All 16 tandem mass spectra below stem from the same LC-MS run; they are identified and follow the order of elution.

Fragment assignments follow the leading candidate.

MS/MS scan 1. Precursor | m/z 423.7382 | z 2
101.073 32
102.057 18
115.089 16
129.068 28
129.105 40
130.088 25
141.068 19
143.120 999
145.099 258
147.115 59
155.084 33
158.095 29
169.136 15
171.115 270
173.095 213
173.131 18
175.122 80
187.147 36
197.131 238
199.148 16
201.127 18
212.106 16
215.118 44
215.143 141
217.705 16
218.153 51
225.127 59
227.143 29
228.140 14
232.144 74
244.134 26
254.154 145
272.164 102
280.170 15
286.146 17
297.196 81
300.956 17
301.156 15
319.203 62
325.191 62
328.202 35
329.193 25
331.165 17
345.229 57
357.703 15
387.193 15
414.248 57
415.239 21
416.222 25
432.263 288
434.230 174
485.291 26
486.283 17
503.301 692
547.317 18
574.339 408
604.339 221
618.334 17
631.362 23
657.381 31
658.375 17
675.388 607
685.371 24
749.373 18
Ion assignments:
* 102.057 = a1
* 129.105 = y1-H2O
* 130.088 = y1-NH3
* 147.115 = y1
* 201.127 = y2-NH3
* 215.143 = a2
* 218.153 = y2
* 225.127 = b2-H2O
* 272.164 = a3
* 319.203 = y3
* 416.222 = y4-H2O
* 434.230 = y4
* 547.317 = y5
* 604.339 = y6
ID: ELGLDTAK
Confidence: very strong, 99%
Monoisotopic mass: 845.4494 Da; Residues whose order the peaks leave open: E1-L2
Probably co-isolated: GITAASLGR, 2+, precursor 423.25. Ions: b2 171.115, y1 175.122, y2 232.144, y3 345.229, y4 432.263, y5 503.301, y6 574.339, y7 675.388

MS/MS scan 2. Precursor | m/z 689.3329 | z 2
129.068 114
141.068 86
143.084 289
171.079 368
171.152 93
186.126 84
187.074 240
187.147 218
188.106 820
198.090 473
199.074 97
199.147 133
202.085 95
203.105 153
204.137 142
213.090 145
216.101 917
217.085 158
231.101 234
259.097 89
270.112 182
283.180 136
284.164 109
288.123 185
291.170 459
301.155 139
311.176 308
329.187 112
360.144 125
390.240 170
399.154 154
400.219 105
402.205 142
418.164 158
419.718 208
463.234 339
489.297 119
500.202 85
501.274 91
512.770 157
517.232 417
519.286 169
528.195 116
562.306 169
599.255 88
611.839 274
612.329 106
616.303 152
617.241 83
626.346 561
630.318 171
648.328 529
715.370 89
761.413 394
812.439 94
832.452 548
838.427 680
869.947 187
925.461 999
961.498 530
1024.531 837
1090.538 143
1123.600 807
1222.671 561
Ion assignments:
* 186.126 = y2-H2O
* 187.074 = b2
* 204.137 = y2
* 270.112 = b3-H2O
* 288.123 = b3
* 291.170 = y3
* 360.144 = TEE internal
* 390.240 = y4
* 399.154 = b4-H2O
* 501.274 = y5-H2O
* 519.286 = y5
* 528.195 = b5-H2O
* 630.318 = y6-H2O
* 648.328 = y6
* 761.413 = y7
* 832.452 = y8
* 961.498 = y9
* 1090.538 = y10
ID: ADTEEAIEEVSGK
Confidence: very strong, 99%
Monoisotopic mass: 1376.6307 Da; Residues whose order the peaks leave open: A1-D2, G12-K13
Probably co-isolated: NTIDTSNVVVVSPDHGGVTR, 3+, precursor 689.70. Ions: b2 216.101, b3 329.187, y6 626.346, y8 838.427, y9 925.461, y10 1024.531, y11 1123.600, y12 1222.671

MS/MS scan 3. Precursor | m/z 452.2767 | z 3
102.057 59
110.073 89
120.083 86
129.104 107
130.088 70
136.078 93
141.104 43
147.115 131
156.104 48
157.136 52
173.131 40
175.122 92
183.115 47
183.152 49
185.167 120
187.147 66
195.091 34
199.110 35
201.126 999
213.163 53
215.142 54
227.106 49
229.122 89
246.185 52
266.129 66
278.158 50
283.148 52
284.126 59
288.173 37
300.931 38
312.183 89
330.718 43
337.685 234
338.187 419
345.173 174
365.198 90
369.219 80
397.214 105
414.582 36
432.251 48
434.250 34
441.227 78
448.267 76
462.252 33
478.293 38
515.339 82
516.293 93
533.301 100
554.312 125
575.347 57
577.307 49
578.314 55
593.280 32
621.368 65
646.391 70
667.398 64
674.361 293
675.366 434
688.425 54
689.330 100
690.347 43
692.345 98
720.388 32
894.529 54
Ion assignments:
* 102.057 = immonium E
* 110.073 = immonium H
* 175.122 = y1
* 183.152 = a2
* 288.173 = b5++
* 312.183 = y2
* 414.582 = y10+++
* 441.227 = y3
* 516.293 = y8++
* 554.312 = y4
* 621.368 = y10++
* 667.398 = y5
* 688.425 = b6
* 894.529 = y7
ID: IPLHNLLIEHR
Confidence: strong, 90%
Monoisotopic mass: 1353.7881 Da; Residues whose order the peaks leave open: P2-L3
Probably co-isolated: GHAVITELTGEVK, 3+, precursor 451.92. Ions: y1 147.115, b2 195.091, y2 246.185, b3 266.129, b4 365.198, y4 432.251, y5 533.301

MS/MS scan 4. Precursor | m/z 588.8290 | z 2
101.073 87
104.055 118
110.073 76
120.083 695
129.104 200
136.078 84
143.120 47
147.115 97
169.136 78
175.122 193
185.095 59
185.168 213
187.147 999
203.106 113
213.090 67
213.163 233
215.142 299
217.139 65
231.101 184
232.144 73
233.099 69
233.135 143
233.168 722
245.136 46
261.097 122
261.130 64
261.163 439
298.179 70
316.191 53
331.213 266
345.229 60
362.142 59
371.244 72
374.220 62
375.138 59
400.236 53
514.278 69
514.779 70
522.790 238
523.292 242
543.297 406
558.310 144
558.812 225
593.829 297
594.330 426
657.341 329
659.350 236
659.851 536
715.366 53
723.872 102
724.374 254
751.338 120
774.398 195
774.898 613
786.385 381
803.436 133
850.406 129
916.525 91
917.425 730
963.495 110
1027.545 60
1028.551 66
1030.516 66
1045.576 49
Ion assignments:
* 104.055 = immonium M
* 129.104 = y1-H2O
* 147.115 = y1
* 233.135 = a2
* 261.130 = b2
* 374.220 = b3
* 803.436 = y9
* 916.525 = y10
ID: M(+15.99)LLGAIEAGGTK
Confidence: strong, 85%
Competing matches: M(+15.99)LIEERLEK (very weak, 5%)
More than one peptide fits the precursor and some of the fragments.
Monoisotopic mass: 1175.6220 Da; Residues whose order the peaks leave open: M1-L2, G4-T11
Probably co-isolated: FLMENPDVGR, 2+, precursor 589.29. Ions: y1 175.122, y2 232.144, b2 261.163, y3 331.213, y5 543.297, y6 657.341, y7 786.385, y8 917.425, y9 1030.516

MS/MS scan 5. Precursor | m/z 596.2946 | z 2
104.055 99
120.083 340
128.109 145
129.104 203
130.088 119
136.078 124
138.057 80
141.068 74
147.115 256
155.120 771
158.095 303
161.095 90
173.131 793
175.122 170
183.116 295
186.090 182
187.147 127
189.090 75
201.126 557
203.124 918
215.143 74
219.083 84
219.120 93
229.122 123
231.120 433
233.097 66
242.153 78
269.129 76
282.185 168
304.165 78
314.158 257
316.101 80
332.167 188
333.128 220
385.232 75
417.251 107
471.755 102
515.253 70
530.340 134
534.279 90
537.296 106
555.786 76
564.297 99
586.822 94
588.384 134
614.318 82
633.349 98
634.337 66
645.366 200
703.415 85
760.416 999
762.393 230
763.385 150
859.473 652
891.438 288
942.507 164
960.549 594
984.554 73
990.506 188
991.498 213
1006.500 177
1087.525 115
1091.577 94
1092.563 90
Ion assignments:
* 104.055 = immonium M
* 158.095 = a2
* 175.122 = y1
* 186.090 = b2
* 269.129 = b3-CH4SO
* 304.165 = y2
* 316.101 = b3-NH3
* 333.128 = b3
* 417.251 = y3
* 530.340 = y4
* 564.297 = precursor-CH4SO++
* 645.366 = y5
* 859.473 = y7
* 942.507 = y8-CH4SO
* 1006.500 = y8
ID: NAM(+15.99)VDDLLER
Confidence: strong, 90%
Monoisotopic mass: 1190.5601 Da; Residues whose order the peaks leave open: N1-A2, V4-D5
Probably co-isolated: VTVEEVNAAMK, 2+, precursor 595.81. Ions: y1 147.115, b2 201.126, y5 534.279, y6 633.349, y7 762.393, y8 891.438, y9 990.506

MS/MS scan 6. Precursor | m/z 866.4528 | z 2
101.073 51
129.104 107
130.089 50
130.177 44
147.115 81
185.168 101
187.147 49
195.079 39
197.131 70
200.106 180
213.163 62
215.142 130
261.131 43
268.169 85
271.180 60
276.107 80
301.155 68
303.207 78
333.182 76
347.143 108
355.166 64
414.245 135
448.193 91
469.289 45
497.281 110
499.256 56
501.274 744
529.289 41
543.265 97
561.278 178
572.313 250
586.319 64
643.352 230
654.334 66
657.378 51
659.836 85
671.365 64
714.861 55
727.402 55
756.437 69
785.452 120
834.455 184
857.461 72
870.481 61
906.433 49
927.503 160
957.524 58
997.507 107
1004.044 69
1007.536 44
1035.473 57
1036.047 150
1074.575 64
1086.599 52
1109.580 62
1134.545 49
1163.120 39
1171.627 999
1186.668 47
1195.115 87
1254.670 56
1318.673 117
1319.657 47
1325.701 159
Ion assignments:
* 101.073 = immonium Q
* 129.104 = y1-H2O
* 130.089 = y1-NH3
* 147.115 = y1
* 187.147 = a2
* 197.131 = b2-H2O
* 200.106 = AQ internal
* 215.142 = b2
* 268.169 = b3-H2O
* 276.107 = QM(+15.99) internal
* 301.155 = TAQ internal
* 333.182 = y3
* 347.143 = AQM(+15.99) internal
* 355.166 = PAGE internal
* 414.245 = b4
* 448.193 = TAQM(+15.99) internal
* 497.281 = b5-CH4SO
* 501.274 = y5
* 529.289 = PFGNI internal
* 543.265 = b5-H2O
* 561.278 = b5
* 572.313 = y6
* 586.319 = y12++
* 643.352 = y7
* 659.836 = y13++
* 714.861 = y14-H2O++
* 756.437 = y8
* 834.455 = precursor-CH4SO++
* 870.481 = y9
* 927.503 = y10
* 1074.575 = y11
* 1171.627 = y12
* 1254.670 = y13-CH4SO
* 1318.673 = y13
ID: LTAQM(+15.99)PFGNIAAPAGEK
Confidence: very strong, 99%
Monoisotopic mass: 1730.8662 Da; Residues whose order the peaks leave open: L1-T2, A3-Q4, P13-A14, G15-E16

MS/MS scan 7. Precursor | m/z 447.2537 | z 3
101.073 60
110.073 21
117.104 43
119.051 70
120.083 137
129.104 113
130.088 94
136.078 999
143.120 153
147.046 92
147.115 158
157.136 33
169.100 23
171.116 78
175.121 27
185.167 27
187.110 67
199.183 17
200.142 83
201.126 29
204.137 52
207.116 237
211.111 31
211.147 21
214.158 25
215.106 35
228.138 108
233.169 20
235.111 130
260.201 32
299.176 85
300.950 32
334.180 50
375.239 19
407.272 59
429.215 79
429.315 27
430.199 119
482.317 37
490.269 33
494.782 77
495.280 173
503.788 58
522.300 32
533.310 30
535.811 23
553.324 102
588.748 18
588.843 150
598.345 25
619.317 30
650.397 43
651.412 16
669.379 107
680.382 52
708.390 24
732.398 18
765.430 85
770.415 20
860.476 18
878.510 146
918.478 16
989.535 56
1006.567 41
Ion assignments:
* 101.073 = immonium Q
* 120.083 = immonium F
* 129.104 = y1-H2O
* 130.088 = y1-NH3
* 136.078 = immonium Y
* 143.120 = AV-CO internal
* 147.115 = y1
* 171.116 = AV internal
* 200.142 = VQ-CO internal
* 204.137 = y3++
* 207.116 = a2
* 228.138 = VQ internal
* 235.111 = b2
* 260.201 = y2
* 299.176 = AVQ internal
* 334.180 = b3
* 407.272 = y3
* 494.782 = y8-H2O++
* 495.280 = y8-NH3++
* 503.788 = y8++
* 522.300 = y4
* 553.324 = y9++
* 588.843 = y10++
* 650.397 = y5
* 765.430 = y6
* 878.510 = y7
* 989.535 = y8-NH3
* 1006.567 = y8
ID: YAVQIDKDFLK
Confidence: very strong, 99%
Monoisotopic mass: 1338.7184 Da; Residues whose order the peaks leave open: none

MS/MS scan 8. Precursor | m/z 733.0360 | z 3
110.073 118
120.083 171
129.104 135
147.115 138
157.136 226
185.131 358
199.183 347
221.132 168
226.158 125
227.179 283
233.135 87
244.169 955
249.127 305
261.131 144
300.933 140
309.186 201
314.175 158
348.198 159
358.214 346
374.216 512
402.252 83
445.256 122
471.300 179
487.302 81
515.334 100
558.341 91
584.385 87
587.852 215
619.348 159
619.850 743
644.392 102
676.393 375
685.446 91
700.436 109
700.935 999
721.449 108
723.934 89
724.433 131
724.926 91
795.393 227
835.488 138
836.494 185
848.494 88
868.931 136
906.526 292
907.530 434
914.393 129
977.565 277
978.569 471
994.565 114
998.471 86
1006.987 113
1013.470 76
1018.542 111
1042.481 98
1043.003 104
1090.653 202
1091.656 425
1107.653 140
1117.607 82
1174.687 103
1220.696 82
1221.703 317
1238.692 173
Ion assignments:
* 110.073 = immonium H
* 120.083 = immonium F
* 129.104 = y1-H2O
* 147.115 = y1
* 157.136 = a2
* 185.131 = b2
* 314.175 = b3
* 795.393 = y14++
* 868.931 = y15++
* 914.393 = y8
* 998.471 = y17-NH3++
* 1006.987 = y17++
* 1013.470 = y9
ID: IAEFFPTHQLVAEEDDAHK
Confidence: strong, 90%
Monoisotopic mass: 2196.0487 Da; Residues whose order the peaks leave open: I1-A2, P6-L10, A12-H18

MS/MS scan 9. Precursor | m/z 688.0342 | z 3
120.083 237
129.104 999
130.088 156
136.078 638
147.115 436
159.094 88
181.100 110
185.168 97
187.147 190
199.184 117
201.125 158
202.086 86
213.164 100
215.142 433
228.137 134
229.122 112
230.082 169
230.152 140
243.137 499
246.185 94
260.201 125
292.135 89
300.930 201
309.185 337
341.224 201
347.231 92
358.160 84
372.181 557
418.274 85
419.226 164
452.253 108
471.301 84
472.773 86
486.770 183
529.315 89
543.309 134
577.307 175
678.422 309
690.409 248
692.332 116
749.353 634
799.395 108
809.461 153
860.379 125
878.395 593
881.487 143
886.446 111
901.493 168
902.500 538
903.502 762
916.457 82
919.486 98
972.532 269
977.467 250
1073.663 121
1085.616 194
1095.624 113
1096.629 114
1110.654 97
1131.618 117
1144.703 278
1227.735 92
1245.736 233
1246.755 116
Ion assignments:
* 129.104 = y1-H2O
* 130.088 = y1-NH3
* 136.078 = immonium Y
* 147.115 = y1
* 201.125 = y2-NH3
* 202.086 = GGS internal
* 419.226 = y5
* 486.770 = b8++
* 543.309 = b9++
* 577.307 = y7
* 692.332 = y8
* 749.353 = y9
* 809.461 = b7
* 860.379 = y10-H2O
* 878.395 = y10
* 972.532 = b8
* 977.467 = y11
* 1085.616 = b9
ID: NPLKNELYLVEGDSAGGSAK
Confidence: strong, 90%
Monoisotopic mass: 2061.0378 Da; Residues whose order the peaks leave open: N1-L7, S14-A15, G16-A19

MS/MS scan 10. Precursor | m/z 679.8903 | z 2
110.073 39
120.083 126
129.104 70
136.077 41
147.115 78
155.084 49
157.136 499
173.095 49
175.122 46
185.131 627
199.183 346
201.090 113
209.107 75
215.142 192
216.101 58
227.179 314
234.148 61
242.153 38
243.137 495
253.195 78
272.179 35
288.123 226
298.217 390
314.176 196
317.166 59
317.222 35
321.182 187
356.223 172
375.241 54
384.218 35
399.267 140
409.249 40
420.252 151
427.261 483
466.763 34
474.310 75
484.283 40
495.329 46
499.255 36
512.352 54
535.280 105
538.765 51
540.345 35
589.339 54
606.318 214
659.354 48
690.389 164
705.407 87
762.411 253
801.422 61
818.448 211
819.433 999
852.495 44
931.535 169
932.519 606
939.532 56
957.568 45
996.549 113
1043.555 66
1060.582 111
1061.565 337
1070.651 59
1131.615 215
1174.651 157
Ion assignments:
* 129.104 = y1-H2O
* 147.115 = y1
* 157.136 = a2
* 185.131 = b2
* 199.183 = IL-CO internal
* 215.142 = LE-CO internal
* 227.179 = IL internal
* 234.148 = y2
* 243.137 = LE internal
* 298.217 = b3
* 321.182 = y3
* 356.223 = ILE internal
* 399.267 = a4
* 409.249 = b4-H2O
* 420.252 = y4
* 427.261 = b4
* 466.763 = y10++
* 512.352 = a5
* 535.280 = y5
* 540.345 = b5
* 606.318 = y6
* 762.411 = y8
* 801.422 = y9-H2O
* 819.433 = y9
* 932.519 = y10
* 939.532 = b10
* 1043.555 = y11-H2O
* 1061.565 = y11
* 1174.651 = y12
ID: AILELGGVADVSSK
Confidence: very strong, 99%
Monoisotopic mass: 1357.7453 Da; Residues whose order the peaks leave open: A1-I2, G7-V8
Probably co-isolated: GGTFGSFSTSIGLK, 2+, precursor 679.86. Ions: b3 216.101, y3 317.222, y8 852.495, y10 996.549

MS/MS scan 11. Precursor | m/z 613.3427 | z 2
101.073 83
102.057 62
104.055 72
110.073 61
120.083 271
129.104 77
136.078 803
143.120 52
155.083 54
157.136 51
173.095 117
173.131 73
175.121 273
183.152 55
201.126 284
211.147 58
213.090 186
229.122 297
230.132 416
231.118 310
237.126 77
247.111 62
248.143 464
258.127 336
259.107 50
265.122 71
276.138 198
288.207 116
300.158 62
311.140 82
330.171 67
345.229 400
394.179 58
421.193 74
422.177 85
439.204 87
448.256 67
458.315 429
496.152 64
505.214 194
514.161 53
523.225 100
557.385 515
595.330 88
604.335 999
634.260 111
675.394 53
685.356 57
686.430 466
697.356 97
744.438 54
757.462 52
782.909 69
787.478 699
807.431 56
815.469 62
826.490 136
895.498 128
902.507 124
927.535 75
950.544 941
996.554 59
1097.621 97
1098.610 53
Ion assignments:
* 101.073 = a1
* 102.057 = immonium E
* 120.083 = immonium F
* 136.078 = immonium Y
* 175.121 = y1
* 201.126 = EV-CO internal
* 229.122 = EV internal
* 237.126 = YT-CO internal
* 247.111 = YT-H2O internal
* 248.143 = a2
* 258.127 = b2-H2O
* 265.122 = YT internal
* 276.138 = b2
* 288.207 = y2
* 330.171 = TEV internal
* 345.229 = y3
* 421.193 = b3-H2O
* 422.177 = b3-NH3
* 439.204 = b3
* 458.315 = y4
* 523.225 = b4-NH3
* 557.385 = y5
* 604.335 = precursor-H2O++
* 686.430 = y6
* 787.478 = y7
* 950.544 = y8
* 1097.621 = y9
ID: QFYTEVLGLR
Confidence: very strong, 99%
Monoisotopic mass: 1224.6503 Da; Residues whose order the peaks leave open: none

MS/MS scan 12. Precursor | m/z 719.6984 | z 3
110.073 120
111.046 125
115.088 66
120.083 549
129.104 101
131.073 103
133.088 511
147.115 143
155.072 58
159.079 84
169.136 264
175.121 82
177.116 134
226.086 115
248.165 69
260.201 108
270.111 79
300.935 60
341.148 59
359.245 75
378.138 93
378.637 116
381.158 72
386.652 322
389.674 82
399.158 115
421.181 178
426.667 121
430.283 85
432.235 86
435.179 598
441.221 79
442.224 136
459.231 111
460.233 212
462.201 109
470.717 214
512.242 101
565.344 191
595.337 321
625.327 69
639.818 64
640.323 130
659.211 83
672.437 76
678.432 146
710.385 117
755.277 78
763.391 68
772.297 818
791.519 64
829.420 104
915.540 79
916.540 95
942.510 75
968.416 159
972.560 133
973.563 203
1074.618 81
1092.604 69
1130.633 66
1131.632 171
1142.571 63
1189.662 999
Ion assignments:
* 110.073 = immonium H
* 120.083 = immonium F
* 129.104 = y1-H2O
* 147.115 = y1
* 248.165 = y2
* 270.111 = PGD internal
* 378.138 = b6-NH3++
* 386.652 = b6++
* 399.158 = PGDE internal
* 426.667 = b7-NH3++
* 435.179 = b7++
* 512.242 = PGDEI internal
* 565.344 = y5
* 595.337 = y11++
* 625.327 = PGDEII internal
* 678.432 = y6
* 755.277 = b6-NH3
* 772.297 = b6
* 791.519 = y7
* 968.416 = b8
* 1092.604 = y10
* 1189.662 = y11
ID: LSHC(+57.02)C(+57.02)NPVPGDEIIGFITK
Confidence: strong, 90%
Monoisotopic mass: 2156.0394 Da; Residues whose order the peaks leave open: L1-N6, G10-E12, G15-I17

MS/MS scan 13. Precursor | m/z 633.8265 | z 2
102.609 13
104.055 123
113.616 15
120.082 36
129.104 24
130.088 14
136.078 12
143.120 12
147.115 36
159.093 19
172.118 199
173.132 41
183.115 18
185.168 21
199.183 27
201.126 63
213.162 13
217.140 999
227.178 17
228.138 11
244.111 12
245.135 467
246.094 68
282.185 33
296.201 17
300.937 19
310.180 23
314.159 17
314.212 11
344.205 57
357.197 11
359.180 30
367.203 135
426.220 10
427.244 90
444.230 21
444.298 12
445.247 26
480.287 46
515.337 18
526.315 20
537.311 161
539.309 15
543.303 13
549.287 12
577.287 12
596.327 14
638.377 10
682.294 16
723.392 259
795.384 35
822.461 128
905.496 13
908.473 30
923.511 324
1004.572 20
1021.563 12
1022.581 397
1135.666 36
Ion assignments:
* 104.055 = immonium M
* 129.104 = y1-H2O
* 130.088 = y1-NH3
* 147.115 = y1
* 246.094 = b2
* 359.180 = b3
* 638.377 = b6-H2O
* 682.294 = y6
* 795.384 = y7
* 908.473 = y8
* 1021.563 = y9
ID: MNIIIAMDSMK
Confidence: strong, 90%
Monoisotopic mass: 1265.6182 Da; Residues whose order the peaks leave open: M1-N2, A6-M10
Probably co-isolated: MIVTVWGLGYK, 2+, precursor 633.86. Ions: b2 245.135, y2 310.180, b3 344.205, y3 367.203, y4 480.287, y5 537.311, y6 723.392, y7 822.461, y8 923.511, y9 1022.581, y10 1135.666

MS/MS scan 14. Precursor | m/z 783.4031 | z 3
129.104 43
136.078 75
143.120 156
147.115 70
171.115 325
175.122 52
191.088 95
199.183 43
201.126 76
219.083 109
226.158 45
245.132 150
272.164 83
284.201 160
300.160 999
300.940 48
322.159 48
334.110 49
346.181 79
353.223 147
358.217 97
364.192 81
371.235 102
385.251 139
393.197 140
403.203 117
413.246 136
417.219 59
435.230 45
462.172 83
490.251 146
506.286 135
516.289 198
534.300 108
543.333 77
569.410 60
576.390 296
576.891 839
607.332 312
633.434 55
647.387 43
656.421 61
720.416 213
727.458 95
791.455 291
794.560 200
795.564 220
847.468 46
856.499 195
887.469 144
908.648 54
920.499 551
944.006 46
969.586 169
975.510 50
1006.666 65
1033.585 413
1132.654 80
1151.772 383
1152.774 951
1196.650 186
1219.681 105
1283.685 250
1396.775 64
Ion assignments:
* 175.122 = y1
* 191.088 = a2
* 219.083 = b2
* 334.110 = b3
* 393.197 = y3
* 462.172 = b4
* 490.251 = y4
* 887.469 = y16++
* 944.006 = y17++
* 975.510 = y8
ID: M(+15.99)ADQISDAILDAILEKDPM(+15.99)AR
Confidence: strong, 90%
Monoisotopic mass: 2347.1399 Da; Residues whose order the peaks leave open: M1-A2, S6-I13, L14-D17, M19-A20
Probably co-isolated: AVLSYIEAITLAM(+15.99)R, 2+, precursor 783.94. Ions: b2 171.115, b3 284.201, y2 322.159, b4 371.235, y4 506.286, b5 534.300, y5 607.332, b6 647.387, y6 720.416, y7 791.455, b8 847.468, y8 920.499, y9 1033.585, y10 1196.650, y11 1283.685, y12 1396.775

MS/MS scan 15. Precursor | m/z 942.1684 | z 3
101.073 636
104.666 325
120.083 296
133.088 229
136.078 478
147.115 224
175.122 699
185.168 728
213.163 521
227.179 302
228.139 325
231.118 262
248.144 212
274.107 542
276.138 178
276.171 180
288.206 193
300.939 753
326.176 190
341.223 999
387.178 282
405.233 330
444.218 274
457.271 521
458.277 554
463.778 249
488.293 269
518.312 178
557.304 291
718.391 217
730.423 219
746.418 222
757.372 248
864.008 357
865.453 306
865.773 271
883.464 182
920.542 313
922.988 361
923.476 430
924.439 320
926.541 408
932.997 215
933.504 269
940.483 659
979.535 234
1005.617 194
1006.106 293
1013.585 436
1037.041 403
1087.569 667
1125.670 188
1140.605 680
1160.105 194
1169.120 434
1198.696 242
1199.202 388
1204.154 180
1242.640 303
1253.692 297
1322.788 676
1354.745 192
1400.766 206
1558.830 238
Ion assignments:
* 101.073 = immonium Q
* 120.083 = immonium F
* 136.078 = immonium Y
* 175.122 = y1
* 185.168 = a2
* 213.163 = b2
* 288.206 = y2
* 341.223 = b3
* 444.218 = TDLN internal
* 488.293 = b4
* 865.453 = y7-H2O
* 883.464 = y7
* 922.988 = y17++
* 940.483 = y8
* 979.535 = y18++
* 1037.041 = y19++
* 1087.569 = y20++
* 1140.605 = y10
* 1160.105 = y21-H2O++
* 1242.640 = y22++
* 1253.692 = y11
* 1400.766 = y12
* 1558.830 = y14
ID: LVQFYTDLNTAGTFISLGHNTWGLR
Confidence: very strong, 99%
Monoisotopic mass: 2823.4344 Da; Residues whose order the peaks leave open: L1-V2, N9-A11, G12-T13, S16-L17, H19-G23

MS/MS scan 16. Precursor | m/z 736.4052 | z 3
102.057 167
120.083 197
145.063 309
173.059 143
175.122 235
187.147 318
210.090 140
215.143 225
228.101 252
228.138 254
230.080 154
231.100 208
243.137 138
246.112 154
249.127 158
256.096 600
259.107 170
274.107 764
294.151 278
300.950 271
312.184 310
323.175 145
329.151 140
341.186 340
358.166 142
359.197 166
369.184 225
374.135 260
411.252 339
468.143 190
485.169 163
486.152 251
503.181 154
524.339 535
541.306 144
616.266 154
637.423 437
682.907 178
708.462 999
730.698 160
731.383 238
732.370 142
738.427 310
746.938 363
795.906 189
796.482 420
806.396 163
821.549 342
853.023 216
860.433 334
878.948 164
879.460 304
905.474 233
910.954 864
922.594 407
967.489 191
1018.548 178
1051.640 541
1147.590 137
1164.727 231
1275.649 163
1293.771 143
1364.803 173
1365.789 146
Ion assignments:
* 102.057 = immonium E
* 145.063 = b2
* 175.122 = y1
* 259.107 = b3
* 312.184 = y2
* 329.151 = QAE internal
* 358.166 = DEL internal
* 374.135 = b4
* 411.252 = y3
* 485.169 = b5-H2O
* 486.152 = b5-NH3
* 503.181 = b5
* 524.339 = y4
* 616.266 = b6
* 637.423 = y5
* 682.907 = y12++
* 708.462 = y6
* 738.427 = y13-NH3++
* 746.938 = y13++
* 821.549 = y7
* 853.023 = y15++
* 922.594 = y8
* 1051.640 = y9
* 1164.727 = y10
* 1293.771 = y11
* 1364.803 = y12
ID: SGNDELVQAEIETIAILVHR
Confidence: very strong, 99%
Monoisotopic mass: 2206.1594 Da; Residues whose order the peaks leave open: S1-G2

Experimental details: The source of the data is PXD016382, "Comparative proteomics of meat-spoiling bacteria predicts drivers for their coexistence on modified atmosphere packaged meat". Experimental condition: material: bacterial cells; medium: meat simulation medium; time: exponential growth phase. Proteins were subjected to digestion with trypsin. MS2 spectra: HCD, acquired on Q Exactive HF-X.